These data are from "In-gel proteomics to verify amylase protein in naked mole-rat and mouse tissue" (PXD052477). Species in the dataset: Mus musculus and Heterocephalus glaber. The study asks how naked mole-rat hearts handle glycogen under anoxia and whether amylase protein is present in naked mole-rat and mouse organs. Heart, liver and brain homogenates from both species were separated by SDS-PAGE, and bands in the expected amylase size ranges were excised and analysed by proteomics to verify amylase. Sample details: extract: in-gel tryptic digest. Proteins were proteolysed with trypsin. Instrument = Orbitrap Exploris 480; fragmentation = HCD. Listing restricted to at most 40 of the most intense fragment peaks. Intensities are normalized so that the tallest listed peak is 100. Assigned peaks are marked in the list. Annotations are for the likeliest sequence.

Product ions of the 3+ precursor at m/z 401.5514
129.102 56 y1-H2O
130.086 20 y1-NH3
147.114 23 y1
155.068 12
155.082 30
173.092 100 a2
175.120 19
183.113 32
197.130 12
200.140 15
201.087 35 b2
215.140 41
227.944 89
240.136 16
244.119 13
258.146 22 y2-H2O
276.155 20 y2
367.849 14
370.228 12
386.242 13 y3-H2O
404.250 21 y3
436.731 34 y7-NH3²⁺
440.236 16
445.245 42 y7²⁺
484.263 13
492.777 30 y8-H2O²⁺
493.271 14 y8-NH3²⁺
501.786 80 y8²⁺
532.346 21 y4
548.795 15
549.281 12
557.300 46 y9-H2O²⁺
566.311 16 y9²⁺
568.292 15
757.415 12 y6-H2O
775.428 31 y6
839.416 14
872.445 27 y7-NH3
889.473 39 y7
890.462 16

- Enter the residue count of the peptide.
  Peptide length = 10 residues.

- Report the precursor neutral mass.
  A neutral mass of 1201.632 Da follows from (m/z − 1.00728) × 3.

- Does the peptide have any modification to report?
  Negative.

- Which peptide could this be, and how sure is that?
  1) AELNNEKKEK - 0.99

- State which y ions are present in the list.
  y1, y2, y3, y4, y6, y7, y8 and y9.

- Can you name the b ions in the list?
  b2.

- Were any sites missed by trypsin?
  Missed cleavage count: 2; located after K7 and K8.